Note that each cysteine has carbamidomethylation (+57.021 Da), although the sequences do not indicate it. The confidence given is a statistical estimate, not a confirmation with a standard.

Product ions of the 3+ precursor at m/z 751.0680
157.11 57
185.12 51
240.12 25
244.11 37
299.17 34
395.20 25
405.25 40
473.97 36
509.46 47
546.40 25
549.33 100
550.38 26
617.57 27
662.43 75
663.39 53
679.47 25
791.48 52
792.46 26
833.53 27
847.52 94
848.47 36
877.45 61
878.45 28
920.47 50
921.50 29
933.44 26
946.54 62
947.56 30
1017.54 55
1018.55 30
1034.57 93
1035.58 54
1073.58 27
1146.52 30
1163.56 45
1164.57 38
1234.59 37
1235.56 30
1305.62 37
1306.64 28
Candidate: LASEAK(+8)PAAVAAENEEIGSHIK(+8)
Probability: 99%
Other possibilities: none in contention
Modified residues: a heavy SILAC label on K6 and a heavy SILAC label on K22
Elemental formula: C84[13C]12H159N23[15N]4O34
Explained intensity: 79%
Cleavages seen: 11 of 21
Protein's organism: Homo sapiens
Order not fixed by the main ion series: L1-A2, S3-A9, G18-S19, H20-K22
Marked peaks:
m/z 549.33: y5
m/z 847.52: b9
m/z 1034.57: y9
m/z 662.43: y6
m/z 946.54: b10
m/z 157.11: a2
m/z 1017.54: b11
m/z 1035.58: y9+i
m/z 791.48: y7
m/z 185.12: b2
m/z 920.47: y8
m/z 509.46: b11(2+)
m/z 1163.56: y10
m/z 405.25: y3
m/z 1164.57: y10+i
m/z 1305.62: y12
m/z 1234.59: y11
m/z 244.11: a3
m/z 848.47: b9+i
m/z 473.97: b10(2+)
m/z 1235.56: y11+i
m/z 947.56: b10+i
m/z 1018.55: b11+i
m/z 1146.52: y10-NH3
m/z 921.50: y8+i
m/z 1306.64: y12+i
m/z 617.57: y11(2+) or y18(3+)
m/z 792.46: y7+i
m/z 550.38: y5+i

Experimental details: The sample derives from Homo sapiens. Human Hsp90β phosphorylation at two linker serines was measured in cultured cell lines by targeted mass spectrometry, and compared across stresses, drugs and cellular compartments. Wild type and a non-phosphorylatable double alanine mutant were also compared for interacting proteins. The instrument used was Orbitrap Fusion. Fragment tolerance: 0.5 m/z.